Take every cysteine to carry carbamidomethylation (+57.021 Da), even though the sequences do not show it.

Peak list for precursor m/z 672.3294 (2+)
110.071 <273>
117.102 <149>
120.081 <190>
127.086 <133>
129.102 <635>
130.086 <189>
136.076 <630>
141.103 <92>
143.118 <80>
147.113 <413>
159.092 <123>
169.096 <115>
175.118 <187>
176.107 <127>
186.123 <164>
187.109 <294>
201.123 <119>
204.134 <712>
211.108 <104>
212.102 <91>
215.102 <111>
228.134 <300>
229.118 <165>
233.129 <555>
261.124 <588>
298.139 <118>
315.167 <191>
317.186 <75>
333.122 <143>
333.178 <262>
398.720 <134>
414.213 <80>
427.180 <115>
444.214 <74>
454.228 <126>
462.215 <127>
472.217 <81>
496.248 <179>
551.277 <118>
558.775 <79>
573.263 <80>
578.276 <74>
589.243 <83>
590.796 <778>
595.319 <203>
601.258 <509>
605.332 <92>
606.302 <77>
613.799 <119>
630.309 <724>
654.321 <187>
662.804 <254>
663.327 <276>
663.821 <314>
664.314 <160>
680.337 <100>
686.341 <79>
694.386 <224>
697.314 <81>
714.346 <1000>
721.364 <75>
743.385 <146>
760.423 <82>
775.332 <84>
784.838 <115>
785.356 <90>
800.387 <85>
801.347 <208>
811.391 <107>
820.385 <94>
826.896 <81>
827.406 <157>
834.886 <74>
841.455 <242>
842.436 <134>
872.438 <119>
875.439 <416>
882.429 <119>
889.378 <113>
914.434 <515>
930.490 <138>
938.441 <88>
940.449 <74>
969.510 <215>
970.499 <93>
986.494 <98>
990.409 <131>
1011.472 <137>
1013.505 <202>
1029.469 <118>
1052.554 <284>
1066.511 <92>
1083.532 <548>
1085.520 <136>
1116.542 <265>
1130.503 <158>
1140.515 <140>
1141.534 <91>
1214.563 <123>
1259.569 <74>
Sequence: WGLN[+0.9840]ELPAEEGK (95%)
Elemental formula: C60H90N14O21
Share of listed intensity explained: 39%
Bond coverage: 8 of 11
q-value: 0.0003
Neutral mass: 1342.644 Da
What each peak is:
129.10 → y1-H2O
130.09 → y1-NH3
147.11 → y1
159.09 → immonium W
186.12 → y2-H2O
187.11 → y2-NH3
204.13 → y2
298.14 → internal PAE
315.17 → y3-H2O
333.18 → y3
427.18 → internal PAEE
444.21 → y4-H2O
462.22 → y4
472.22 → b4
573.26 → a5
601.26 → b5
630.31 → y6
663.33 → precursor-H2O^2
663.82 → precursor-NH3^2
697.31 → b6-NH3
714.35 → b6
743.39 → y7
811.39 → b7
872.44 → y8
882.43 → b8
1011.47 → b9
1083.53 → y10-NH3
1140.52 → b10

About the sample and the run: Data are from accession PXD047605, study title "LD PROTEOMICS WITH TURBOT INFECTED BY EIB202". Sample from Scophthalmus maximus. Sample details: material: liver lipid droplets; time: 48 hours post-injection; treatment: PBS injection (control). Enzymatic digestion was performed using trypsin. MS2 spectra: HCD, acquired on Q Exactive HF.